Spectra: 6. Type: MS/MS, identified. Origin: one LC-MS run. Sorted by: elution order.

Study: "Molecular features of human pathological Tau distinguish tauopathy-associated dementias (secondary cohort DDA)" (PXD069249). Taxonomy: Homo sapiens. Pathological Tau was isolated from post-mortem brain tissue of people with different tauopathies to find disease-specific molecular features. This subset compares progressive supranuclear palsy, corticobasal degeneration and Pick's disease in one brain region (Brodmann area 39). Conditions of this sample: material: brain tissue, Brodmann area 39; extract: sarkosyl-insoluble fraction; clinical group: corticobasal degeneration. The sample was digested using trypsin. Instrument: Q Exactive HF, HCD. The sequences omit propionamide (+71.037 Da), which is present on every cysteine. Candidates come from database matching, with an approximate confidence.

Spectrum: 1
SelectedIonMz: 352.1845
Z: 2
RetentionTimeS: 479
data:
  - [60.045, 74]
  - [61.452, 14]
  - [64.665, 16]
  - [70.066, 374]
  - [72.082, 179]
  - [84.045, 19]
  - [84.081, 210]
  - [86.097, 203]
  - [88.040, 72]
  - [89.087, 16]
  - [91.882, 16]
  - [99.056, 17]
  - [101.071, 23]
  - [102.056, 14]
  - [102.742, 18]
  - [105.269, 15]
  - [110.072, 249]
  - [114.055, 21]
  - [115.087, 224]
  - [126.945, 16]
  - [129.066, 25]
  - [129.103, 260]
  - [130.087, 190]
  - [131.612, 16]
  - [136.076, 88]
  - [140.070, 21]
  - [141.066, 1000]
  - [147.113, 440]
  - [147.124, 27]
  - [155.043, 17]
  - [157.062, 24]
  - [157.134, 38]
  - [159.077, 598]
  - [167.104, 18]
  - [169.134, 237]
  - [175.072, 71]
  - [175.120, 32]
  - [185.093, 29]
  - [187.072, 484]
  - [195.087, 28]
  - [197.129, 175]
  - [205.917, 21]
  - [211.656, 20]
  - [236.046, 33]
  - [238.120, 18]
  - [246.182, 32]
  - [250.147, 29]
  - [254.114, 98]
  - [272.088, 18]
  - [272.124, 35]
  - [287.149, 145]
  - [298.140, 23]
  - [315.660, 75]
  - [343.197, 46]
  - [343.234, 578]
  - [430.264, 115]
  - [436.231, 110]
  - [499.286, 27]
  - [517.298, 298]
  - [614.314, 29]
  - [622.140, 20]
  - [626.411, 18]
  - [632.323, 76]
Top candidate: ADSSPVK - very high
PTMs: none
Neutral mass: 702.354 Da
Fragment annotation:
60.045,immonium S
70.066,immonium P
72.082,immonium V
84.081,immonium K-NH3
88.040,immonium D
129.103,y1-H2O
130.087,y1-NH3
147.113,y1
157.062,internal-SS-H2O
159.077,a2
169.134,internal-PV-CO
175.072,internal-SS
185.093,internal-SP
187.072,b2
197.129,internal-PV
246.182,y2
250.147,y5-H2O(2+)
254.114,internal-SSP-H2O
272.124,internal-SSP
343.234,y3
430.264,y4
499.286,y5-H2O
517.298,y5
614.314,y6-H2O
632.323,y6

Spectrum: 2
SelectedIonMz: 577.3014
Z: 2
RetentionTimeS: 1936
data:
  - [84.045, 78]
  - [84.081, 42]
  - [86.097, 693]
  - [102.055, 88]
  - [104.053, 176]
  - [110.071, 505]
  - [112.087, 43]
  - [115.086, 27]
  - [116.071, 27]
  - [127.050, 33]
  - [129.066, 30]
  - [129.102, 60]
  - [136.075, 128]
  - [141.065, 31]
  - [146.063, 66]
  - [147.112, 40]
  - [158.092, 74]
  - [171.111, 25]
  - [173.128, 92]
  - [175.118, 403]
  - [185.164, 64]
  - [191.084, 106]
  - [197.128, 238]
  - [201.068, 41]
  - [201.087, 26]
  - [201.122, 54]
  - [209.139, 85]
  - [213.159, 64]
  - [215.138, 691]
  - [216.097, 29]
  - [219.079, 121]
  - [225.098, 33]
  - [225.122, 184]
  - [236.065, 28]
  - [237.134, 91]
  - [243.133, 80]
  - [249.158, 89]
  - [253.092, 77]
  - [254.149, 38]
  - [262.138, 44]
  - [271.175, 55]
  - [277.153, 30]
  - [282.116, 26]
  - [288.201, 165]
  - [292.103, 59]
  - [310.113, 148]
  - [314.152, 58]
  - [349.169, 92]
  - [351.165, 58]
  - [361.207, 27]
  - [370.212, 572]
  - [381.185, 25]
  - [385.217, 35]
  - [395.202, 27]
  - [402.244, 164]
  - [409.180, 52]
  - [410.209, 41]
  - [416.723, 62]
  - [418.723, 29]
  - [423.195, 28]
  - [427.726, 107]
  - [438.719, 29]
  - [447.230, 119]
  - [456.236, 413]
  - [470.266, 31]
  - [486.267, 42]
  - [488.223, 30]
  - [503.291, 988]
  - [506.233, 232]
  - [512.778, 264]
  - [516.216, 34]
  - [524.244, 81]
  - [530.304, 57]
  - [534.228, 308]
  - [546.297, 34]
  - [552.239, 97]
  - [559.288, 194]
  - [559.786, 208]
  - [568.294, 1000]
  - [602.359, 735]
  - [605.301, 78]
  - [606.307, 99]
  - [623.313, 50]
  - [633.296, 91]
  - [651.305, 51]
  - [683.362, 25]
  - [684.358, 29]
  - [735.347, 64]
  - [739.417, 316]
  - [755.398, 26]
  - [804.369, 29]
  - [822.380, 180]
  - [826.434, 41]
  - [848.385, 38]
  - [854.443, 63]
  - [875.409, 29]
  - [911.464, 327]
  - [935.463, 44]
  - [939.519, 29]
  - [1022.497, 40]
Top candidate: ELGDHVTNLR - very high
PTMs: none
Source protein: Ferritin heavy chain (FTH1, P02794)
Species: Homo sapiens
Neutral mass: 1152.588 Da
Fragment annotation:
84.045,immonium E-H2O
86.097,immonium L/I
102.055,a1
110.071,immonium H
112.087,immonium R-NH3
158.092,y1-NH3
171.111,internal-LG
173.128,internal-VT-CO
175.118,y1
201.122,internal-VT
209.139,internal-HV-CO
215.138,a2
216.097,internal-TN
225.098,internal-DH-CO
225.122,b2-H2O
237.134,internal-HV
243.133,b2
253.092,internal-DH
271.175,y2-NH3
288.201,y2
310.113,internal-GDH
361.207,y6-H2O(2+)
370.212,y6(2+)
385.217,y3-NH3
402.244,y3
409.180,internal-GDHV
418.723,y7-H2O(2+)
423.195,internal-LGDH
427.726,y7(2+)
447.230,y8-H2O(2+)
456.236,y8(2+)
486.267,y4-NH3
503.291,y4
512.778,y9(2+)
524.244,a5
534.228,b5-H2O
552.239,b5
568.294,precursor-H2O(2+)
602.359,y5
623.313,a6
633.296,b6-H2O
651.305,b6
739.417,y6
848.385,b8-H2O
854.443,y7
911.464,y8
Looks chimeric with: MSISEGTVSDK, 2+, precursor 577.27. Ions: y1 147.112, b2 219.079, y2 262.138, y3 349.169, y6 606.307, y7 735.347, y8 822.380, y9 935.463, y10 1022.497

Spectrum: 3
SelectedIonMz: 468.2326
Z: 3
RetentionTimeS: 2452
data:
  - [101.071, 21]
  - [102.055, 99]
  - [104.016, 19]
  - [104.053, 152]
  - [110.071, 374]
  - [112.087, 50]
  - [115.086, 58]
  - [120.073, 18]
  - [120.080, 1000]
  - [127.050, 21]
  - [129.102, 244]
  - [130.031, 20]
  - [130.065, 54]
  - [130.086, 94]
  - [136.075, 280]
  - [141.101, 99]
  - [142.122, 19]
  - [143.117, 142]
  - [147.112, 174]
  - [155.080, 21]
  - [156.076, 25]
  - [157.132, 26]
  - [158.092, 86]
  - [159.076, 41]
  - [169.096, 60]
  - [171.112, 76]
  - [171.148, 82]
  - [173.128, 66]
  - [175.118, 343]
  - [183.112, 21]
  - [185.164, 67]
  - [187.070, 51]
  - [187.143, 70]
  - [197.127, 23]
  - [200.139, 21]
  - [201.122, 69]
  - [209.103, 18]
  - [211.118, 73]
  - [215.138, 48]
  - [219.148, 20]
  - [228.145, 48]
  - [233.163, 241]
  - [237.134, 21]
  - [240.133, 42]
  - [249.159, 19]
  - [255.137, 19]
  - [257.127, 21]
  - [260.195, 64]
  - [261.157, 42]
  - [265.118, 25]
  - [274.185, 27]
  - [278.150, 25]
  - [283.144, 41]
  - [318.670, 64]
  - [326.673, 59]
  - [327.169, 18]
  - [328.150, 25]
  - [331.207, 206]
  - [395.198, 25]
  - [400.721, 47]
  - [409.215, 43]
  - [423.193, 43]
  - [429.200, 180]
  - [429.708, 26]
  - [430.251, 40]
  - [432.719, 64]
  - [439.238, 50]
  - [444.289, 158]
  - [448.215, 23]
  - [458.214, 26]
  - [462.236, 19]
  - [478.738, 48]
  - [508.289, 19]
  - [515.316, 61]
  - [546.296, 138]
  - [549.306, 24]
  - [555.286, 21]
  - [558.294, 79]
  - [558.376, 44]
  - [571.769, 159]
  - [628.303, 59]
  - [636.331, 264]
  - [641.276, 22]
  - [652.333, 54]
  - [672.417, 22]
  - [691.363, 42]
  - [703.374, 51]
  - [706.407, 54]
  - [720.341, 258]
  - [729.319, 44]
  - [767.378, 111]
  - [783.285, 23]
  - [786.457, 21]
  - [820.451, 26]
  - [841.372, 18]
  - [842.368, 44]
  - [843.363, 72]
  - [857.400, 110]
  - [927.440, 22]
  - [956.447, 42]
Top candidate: FLGEVHCGTNVR - very high
PTMs: only the fixed ones
Source protein: Protein-arginine deiminase type-2 (PADI2, Q9Y2J8)
Species: Homo sapiens
Neutral mass: 1401.676 Da
Fragment annotation:
102.055,immonium E
110.071,immonium H
112.087,immonium R-NH3
120.080,immonium F
158.092,y1-NH3
175.118,y1
233.163,a2
261.157,b2
274.185,y2
423.193,internal-GEVH
429.200,b7(2+)
478.738,y8(2+)
571.769,y10(2+)
720.341,y6
857.400,b7

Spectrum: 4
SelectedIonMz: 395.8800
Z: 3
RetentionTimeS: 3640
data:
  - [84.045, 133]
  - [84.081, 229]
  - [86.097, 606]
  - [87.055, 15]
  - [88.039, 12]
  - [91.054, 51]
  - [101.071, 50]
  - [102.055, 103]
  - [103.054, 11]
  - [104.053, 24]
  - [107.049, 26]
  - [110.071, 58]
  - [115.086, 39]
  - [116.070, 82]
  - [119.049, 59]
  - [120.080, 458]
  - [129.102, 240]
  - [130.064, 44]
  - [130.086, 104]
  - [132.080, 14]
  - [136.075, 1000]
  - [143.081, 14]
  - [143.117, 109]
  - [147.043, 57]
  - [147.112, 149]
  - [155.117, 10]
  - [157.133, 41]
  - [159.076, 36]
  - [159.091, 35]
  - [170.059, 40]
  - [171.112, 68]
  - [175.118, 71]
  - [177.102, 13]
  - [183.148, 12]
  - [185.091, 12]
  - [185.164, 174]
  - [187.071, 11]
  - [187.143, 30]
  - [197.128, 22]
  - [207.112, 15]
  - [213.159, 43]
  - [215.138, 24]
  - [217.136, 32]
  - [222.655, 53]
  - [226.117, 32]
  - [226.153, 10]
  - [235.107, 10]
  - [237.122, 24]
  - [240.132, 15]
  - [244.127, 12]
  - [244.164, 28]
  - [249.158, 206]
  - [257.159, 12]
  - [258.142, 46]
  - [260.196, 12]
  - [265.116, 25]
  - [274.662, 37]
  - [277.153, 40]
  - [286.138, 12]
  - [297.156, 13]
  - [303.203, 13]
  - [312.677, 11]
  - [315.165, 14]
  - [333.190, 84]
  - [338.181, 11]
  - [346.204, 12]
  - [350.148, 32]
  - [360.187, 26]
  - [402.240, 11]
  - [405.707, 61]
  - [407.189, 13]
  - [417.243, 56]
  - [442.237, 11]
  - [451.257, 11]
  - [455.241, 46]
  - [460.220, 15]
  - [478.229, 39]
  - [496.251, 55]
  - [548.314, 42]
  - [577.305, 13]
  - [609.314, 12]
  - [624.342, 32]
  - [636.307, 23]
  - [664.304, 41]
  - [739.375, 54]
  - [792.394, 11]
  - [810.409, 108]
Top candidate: YLVADKYWK - very high
PTMs: none
Source protein: Lysosomal Pro-X carboxypeptidase (PRCP, P42785)
Species: Homo sapiens
Neutral mass: 1184.618 Da
Fragment annotation:
84.081,immonium K-NH3
86.097,immonium L/I
88.039,immonium D
129.102,y1-H2O
130.086,y1-NH3
136.075,immonium Y
143.117,internal-VA-CO
147.112,y1
159.076,internal-AD-CO
159.091,immonium W
171.112,internal-VA
185.164,internal-LV-CO
187.071,internal-AD
213.159,internal-LV
244.127,internal-DK
249.158,a2
277.153,b2
286.138,internal-VAD
312.677,y4(2+)
315.165,internal-ADK
333.190,y2
350.148,internal-YW
405.707,y6(2+)
407.189,internal-DKY
455.241,y7(2+)
478.229,internal-ADKY
496.251,y3
624.342,y4
739.375,y5
792.394,y6-H2O
810.409,y6

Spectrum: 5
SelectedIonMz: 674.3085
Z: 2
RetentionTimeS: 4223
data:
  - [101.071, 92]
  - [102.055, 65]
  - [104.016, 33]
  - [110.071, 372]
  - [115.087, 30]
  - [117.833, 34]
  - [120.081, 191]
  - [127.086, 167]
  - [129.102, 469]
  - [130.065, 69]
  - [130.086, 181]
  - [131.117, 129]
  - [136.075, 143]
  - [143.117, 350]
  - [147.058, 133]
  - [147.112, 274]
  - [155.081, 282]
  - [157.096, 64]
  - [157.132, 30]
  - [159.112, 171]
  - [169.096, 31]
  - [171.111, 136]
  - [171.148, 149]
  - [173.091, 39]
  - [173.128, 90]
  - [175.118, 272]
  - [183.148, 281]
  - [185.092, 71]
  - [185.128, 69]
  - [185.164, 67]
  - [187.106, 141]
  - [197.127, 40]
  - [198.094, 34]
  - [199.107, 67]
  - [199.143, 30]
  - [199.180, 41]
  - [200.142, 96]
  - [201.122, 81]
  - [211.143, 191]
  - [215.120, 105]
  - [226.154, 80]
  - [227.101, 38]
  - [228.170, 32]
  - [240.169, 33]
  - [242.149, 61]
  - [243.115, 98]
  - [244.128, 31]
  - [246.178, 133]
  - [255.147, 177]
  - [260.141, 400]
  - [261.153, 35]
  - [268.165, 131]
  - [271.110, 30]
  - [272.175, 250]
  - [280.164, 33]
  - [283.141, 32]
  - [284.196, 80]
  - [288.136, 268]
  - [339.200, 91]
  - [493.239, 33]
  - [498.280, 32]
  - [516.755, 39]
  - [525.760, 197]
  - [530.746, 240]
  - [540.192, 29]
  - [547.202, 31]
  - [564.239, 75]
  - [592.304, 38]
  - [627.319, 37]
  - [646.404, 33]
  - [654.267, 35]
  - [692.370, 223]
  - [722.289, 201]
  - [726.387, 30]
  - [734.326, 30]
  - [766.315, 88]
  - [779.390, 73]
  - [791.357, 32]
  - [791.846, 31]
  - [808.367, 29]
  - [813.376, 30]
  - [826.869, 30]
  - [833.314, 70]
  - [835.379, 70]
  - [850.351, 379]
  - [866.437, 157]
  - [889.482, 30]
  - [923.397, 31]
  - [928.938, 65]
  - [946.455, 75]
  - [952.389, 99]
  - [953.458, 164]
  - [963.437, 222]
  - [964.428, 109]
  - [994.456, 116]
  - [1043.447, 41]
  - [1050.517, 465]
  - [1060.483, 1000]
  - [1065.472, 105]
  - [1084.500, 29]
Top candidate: GPIQWMACENK - high
PTMs: only the fixed ones
Source protein: Voltage-dependent calcium channel subunit alpha-2/delta-1 (CACNA2D1, P54289)
Species: Homo sapiens
Neutral mass: 1346.602 Da
Fragment annotation:
101.071,immonium Q
102.055,immonium E
127.086,a2
129.102,y1-H2O
130.086,y1-NH3
147.112,y1
155.081,b2
240.169,a3
244.128,y2-NH3
261.153,y2
268.165,b3
564.239,y4
766.315,y6
952.389,y7

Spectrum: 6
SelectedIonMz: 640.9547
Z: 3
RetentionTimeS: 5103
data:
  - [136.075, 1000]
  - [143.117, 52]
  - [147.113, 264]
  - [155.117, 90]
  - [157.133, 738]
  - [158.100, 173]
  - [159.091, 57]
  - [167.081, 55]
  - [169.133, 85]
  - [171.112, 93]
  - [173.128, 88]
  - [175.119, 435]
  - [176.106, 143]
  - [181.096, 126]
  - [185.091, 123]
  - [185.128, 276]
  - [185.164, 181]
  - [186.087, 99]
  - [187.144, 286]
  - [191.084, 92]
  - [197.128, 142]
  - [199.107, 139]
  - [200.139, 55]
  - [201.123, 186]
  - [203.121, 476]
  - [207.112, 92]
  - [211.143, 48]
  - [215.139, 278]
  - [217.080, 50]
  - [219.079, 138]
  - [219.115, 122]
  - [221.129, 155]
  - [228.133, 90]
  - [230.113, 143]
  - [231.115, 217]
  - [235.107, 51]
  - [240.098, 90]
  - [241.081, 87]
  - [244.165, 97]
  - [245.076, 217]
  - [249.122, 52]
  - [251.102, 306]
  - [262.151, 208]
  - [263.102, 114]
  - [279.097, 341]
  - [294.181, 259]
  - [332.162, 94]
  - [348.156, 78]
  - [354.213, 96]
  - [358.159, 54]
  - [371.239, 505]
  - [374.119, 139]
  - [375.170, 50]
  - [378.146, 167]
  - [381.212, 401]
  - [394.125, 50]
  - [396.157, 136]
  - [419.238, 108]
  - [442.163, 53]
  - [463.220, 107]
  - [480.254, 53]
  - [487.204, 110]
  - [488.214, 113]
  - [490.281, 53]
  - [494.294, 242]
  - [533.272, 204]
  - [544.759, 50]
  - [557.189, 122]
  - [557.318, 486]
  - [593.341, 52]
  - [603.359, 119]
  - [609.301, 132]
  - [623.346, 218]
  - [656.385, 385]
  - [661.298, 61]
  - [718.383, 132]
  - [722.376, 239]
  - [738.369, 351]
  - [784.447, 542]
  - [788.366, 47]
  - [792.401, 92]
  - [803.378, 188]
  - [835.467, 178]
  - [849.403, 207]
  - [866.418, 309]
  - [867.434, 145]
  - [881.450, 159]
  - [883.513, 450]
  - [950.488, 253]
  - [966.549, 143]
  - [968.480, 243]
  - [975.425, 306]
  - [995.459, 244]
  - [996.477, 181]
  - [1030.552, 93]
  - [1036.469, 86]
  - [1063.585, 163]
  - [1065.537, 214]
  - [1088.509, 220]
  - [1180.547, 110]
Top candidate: ALYDYDGQEQDELSFK - very high
PTMs: none
Source protein: Protein kinase C and casein kinase substrate in neurons protein 1 (PACSIN1, Q9BY11)
Species: Homo sapiens
Neutral mass: 1919.842 Da
Fragment annotation:
136.075,immonium Y
147.113,y1
157.133,a2
185.128,b2
294.181,y2
358.159,internal-DEL
381.212,y3
394.125,internal-DYD
442.163,internal-YDY
463.220,b4
494.294,y4
557.189,internal-YDYD
623.346,y5
738.369,y6
849.403,y7-NH3
866.418,y7
995.459,y8
1180.547,y10
Looks chimeric with: FTM(+15.99)VQVWPVR, 2+, precursor 639.84. Ions: y1 175.119, b2 249.122, y3 371.239, b3 396.157, y4 557.318, y5 656.385, y6 784.447, y7 883.513, y8 1030.552